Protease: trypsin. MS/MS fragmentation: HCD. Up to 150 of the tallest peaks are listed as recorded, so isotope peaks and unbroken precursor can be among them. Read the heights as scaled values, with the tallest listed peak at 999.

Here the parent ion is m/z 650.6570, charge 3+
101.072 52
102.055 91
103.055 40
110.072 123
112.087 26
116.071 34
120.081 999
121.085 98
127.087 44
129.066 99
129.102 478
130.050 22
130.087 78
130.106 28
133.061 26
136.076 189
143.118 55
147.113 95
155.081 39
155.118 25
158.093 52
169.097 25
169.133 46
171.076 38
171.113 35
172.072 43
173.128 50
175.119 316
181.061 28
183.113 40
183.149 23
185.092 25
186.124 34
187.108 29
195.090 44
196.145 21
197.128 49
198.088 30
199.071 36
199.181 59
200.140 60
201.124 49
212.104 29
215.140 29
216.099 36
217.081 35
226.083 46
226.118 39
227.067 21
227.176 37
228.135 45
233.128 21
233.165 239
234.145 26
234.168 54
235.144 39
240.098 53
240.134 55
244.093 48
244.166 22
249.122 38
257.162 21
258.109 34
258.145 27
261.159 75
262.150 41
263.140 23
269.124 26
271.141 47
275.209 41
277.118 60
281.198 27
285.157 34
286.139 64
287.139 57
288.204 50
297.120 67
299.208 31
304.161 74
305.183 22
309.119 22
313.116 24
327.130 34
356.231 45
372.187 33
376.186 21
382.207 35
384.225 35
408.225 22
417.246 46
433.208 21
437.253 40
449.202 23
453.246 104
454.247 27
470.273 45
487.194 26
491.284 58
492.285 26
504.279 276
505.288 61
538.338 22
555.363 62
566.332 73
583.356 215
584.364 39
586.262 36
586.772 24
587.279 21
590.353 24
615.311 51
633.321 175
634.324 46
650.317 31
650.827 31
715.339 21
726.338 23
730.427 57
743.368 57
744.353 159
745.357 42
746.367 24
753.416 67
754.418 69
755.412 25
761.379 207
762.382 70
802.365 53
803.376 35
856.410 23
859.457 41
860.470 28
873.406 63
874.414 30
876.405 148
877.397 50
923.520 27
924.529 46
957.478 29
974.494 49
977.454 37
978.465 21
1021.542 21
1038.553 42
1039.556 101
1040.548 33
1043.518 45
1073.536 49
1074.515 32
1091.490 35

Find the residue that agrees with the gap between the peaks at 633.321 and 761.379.
A gap of 128.058 fits glutamine (Q), residue mass 128.059.

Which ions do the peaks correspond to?
y1 +R (175.119); y2 +E (304.161); y3 +L (417.246); y4 +S (504.279); y5 +E (633.321); y6 +Q (761.379); y7 +D (876.405); y8 +T (977.454); y9 +N (1091.490); b2 +KA (200.140); b3 +V (299.208); b4 +G (356.231); b5 +N (470.273); b6 +I (583.356); b7 +F (730.427); y1-NH3 (158.093); y5-H2O (615.311); y6-H2O (743.368); y6-NH3 (744.353); y6-H2O(2+) (372.187); b2-NH3 (183.113); b3-H2O (281.198); b5-NH3 (453.246); b6-NH3 (566.332); b13-NH3(2+) (715.339); a6 (555.363); internal AV-CO (143.118); internal AV (171.113); internal GN (172.072); internal SL-CO (173.128); internal NT-H2O (198.088); internal TD-H2O (199.071); internal SL (201.124); internal NT (216.099); internal TD (217.081); internal EN-H2O (226.083); internal NI (228.135); internal IF-CO (233.165); internal QE-H2O (240.098); internal EN (244.093); internal FE-CO (249.122); internal QE (258.109); internal IF (261.159); internal VGN (271.141); internal FE (277.118); internal GNI (285.157); internal VGNI (384.225); Q immonium (101.072); E immonium (102.055); R-NH3 immonium (112.087); F immonium (120.081); F immonium isotope (121.085); internal IF-CO isotope (234.168); b5-NH3 isotope (454.247); b6 isotope (584.364); y5 isotope (634.324); y6-NH3 isotope (745.357); y6 isotope (762.382); y8 isotope (978.465)

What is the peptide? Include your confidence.
  KAVGNIFENTDQESLER (secure, 99%)

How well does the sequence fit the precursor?
The deviation from the calculated m/z of 650.6570 is +0.1 ppm.